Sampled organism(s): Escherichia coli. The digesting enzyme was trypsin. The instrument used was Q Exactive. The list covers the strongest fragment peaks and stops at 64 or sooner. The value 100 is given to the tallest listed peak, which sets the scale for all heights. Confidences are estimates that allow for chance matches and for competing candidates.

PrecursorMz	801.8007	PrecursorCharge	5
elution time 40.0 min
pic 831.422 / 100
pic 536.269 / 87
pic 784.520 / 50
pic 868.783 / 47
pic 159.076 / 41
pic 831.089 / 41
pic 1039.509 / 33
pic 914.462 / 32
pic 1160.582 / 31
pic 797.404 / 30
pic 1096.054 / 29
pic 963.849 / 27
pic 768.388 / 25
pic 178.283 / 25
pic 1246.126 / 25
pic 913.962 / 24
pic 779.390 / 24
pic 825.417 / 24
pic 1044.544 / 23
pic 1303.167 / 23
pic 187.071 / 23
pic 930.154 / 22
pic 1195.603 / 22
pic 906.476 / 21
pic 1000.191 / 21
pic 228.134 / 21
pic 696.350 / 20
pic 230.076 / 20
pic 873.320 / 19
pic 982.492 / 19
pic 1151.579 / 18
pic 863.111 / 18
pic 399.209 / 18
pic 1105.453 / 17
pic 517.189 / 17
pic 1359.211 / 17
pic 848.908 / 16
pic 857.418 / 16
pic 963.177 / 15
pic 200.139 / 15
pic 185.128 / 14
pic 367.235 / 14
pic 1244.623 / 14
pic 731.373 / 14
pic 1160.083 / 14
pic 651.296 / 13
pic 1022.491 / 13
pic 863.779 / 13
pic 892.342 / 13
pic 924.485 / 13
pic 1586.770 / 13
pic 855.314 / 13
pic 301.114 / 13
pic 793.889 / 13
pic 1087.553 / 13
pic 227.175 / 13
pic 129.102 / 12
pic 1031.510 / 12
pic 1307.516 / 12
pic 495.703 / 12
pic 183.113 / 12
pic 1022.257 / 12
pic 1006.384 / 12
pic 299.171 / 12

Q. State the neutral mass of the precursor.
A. 4003.967 Da, found by subtracting 1.00728 from the m/z and multiplying the difference by 5.

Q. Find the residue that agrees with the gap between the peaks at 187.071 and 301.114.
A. Measured gap 114.043 versus residue mass 114.043: a match to asparagine (N).

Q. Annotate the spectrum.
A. a2 = 159.076, int. AL = 185.128, b2 = 187.071, int. VQ-CO = 200.139, int. LL = 227.175, int. VQ = 228.134, int. ND = 230.076, int. QVA = 299.171, b3 = 301.114, y3 = 399.209, b5 = 517.189, y4 = 536.269, y5 = 651.296, y11 2+ = 696.350, y6 = 779.390, y20 3+ = 797.404, y21 3+ = 831.089, y21 3+ M+1 = 831.422, y14-NH3 2+ = 848.908, y14 2+ = 857.418, y22 3+ = 868.783, b9-H2O = 873.320, y23 3+ = 906.476, y15 2+ = 913.962, y15 2+ M+1 = 914.462, y24 3+ = 930.154, y25 3+ = 963.177, y16 2+ = 982.492, y17 2+ = 1039.509, y8 = 1044.544, y18 2+ = 1096.054, y19-NH3 2+ = 1151.579, y19 2+ = 1160.083, y19 2+ M+1 = 1160.582, y20 2+ = 1195.603, y10 = 1244.623, y21 2+ = 1246.126, y23 2+ = 1359.211

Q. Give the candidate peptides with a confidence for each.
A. DANDTGSTEVQVALLTAQINHLQGHFAEHKKDHHSR - near certain, 99%

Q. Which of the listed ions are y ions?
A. y3, y4, y5, y6, y8, y10, y11, y14, y15, y16, y17, y18, y19, y20, y21, y22, y23, y24 and y25.